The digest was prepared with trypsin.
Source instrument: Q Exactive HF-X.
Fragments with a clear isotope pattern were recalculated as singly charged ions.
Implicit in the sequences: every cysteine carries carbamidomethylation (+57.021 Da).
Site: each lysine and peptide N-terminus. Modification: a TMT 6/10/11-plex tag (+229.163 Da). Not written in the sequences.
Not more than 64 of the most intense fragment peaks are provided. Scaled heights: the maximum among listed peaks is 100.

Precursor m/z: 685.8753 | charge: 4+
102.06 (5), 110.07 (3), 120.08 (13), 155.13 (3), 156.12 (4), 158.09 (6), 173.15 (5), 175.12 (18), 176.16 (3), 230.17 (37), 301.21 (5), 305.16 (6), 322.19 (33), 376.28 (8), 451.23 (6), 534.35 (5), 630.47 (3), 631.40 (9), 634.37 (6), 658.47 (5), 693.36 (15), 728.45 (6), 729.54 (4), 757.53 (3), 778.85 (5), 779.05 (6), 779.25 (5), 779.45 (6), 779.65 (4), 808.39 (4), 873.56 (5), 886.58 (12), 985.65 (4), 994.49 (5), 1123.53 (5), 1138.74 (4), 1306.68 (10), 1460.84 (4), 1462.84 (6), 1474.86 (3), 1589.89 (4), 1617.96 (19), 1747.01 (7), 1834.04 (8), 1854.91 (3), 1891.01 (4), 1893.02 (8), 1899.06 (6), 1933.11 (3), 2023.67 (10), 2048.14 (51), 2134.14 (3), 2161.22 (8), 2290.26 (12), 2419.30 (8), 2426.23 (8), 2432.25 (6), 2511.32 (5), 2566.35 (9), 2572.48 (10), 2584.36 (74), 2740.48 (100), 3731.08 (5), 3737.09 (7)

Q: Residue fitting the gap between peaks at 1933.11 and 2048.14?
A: Gap: 115.03 | Match: aspartate (D) | Residue mass: 115.03

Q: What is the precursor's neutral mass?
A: 2739.472 Da, i.e. (m/z − 1.00728) × 4.

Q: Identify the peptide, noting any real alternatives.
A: AKVEVCKDESVDLEEFR (99%)

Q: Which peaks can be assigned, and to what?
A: y1 = 175.12, y2 = 322.19, y3 = 451.23, y5 = 693.36, y6 = 808.39, y8 = 994.49, y9 = 1123.53, y13 = 1854.91, b1 = 301.21, b2 = 658.47, b3 = 757.53, b4 = 886.58, b5 = 985.65, b8 = 1617.96, b9 = 1747.01, b10 = 1834.04, b11 = 1933.11, b12 = 2048.14, b13 = 2161.22, b14 = 2290.26, b15 = 2419.30, y1-NH3 = 158.09, y2-NH3 = 305.16, a2 = 630.47, a3 = 729.54, precursor = 2740.48, E immonium = 102.06, F immonium = 120.08, whole tag = 230.17

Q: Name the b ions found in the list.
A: b1, b2, b3, b4, b5, b8, b9, b10, b11, b12, b13, b14 and b15.